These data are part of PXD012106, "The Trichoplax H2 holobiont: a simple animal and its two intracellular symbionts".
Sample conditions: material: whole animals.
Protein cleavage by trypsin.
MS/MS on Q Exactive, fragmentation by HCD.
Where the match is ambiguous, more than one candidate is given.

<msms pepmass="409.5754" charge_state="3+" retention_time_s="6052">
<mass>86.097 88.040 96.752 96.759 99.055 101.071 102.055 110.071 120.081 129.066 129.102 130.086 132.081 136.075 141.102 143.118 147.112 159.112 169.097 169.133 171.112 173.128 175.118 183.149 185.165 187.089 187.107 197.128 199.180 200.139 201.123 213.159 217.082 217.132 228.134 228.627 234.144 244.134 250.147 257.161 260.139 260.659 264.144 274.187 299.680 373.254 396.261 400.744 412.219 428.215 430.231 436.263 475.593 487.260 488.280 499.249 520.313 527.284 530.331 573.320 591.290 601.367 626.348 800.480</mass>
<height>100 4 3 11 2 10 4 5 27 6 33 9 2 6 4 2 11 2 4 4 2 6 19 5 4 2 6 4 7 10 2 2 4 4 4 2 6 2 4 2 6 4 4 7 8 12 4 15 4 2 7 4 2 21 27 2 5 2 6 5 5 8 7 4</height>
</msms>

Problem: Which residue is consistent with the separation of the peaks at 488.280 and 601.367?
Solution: The distance between the peaks is 113.087, which fits the residue mass of leucine or isoleucine (L/I), 113.084.

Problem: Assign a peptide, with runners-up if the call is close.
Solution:
1. TEKAPVIDVVR 99%

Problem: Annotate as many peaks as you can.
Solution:
mz,ion
86.097,L/I immonium
88.040,D immonium
102.055,E immonium
175.118,y1
257.161,y2-NH3
264.144,b5++
274.187,y2
373.254,y3
396.261,internal-KAPV
412.219,b4-H2O
430.231,b4
488.280,y4
527.284,b5
601.367,y5
626.348,b6